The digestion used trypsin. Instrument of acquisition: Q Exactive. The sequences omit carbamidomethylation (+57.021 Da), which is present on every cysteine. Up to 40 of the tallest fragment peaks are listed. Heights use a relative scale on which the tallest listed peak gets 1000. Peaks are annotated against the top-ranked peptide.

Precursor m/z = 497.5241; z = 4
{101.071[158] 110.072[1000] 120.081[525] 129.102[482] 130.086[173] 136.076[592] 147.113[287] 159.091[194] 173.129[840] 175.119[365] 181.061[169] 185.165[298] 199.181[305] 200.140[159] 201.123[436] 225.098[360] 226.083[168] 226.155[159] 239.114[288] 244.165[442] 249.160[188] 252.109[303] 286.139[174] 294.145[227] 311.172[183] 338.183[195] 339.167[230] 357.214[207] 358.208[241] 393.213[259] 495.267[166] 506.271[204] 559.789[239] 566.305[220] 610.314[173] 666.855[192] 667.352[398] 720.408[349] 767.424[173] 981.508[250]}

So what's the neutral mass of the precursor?
The neutral mass is 1986.067 Da, from (m/z − 1.00728) × 4.

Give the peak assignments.
- a1, 101.07
- imm. H, 110.07
- y1-H2O, 129.10
- y1-NH3, 130.09
- y1, 147.11
- internal SI-CO, 173.13
- internal SI, 201.12
- b2-H2O, 225.10
- b2-NH3, 226.08
- y2-H2O, 226.16
- internal TH, 239.11
- y2, 244.17
- internal HN, 252.11
- b3-H2O, 338.18
- b3-NH3, 339.17
- y3, 358.21
- y4, 495.27
- y10++, 559.79
- y5, 566.31
- y11++, 610.31
- y12++, 666.86
- y6, 667.35
- y9, 981.51

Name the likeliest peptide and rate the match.
QNLVSIITHSNITAHNPK
Estimated probability: 99%
Also possible: none in contention

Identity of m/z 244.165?
Peak m/z 244.165 -> y2: the last 2 residues (PK), charge 1+.

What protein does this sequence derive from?
SGNH hydrolase-type esterase domain-containing protein (NCU00397, Q7RYR3), residues 103 to 120.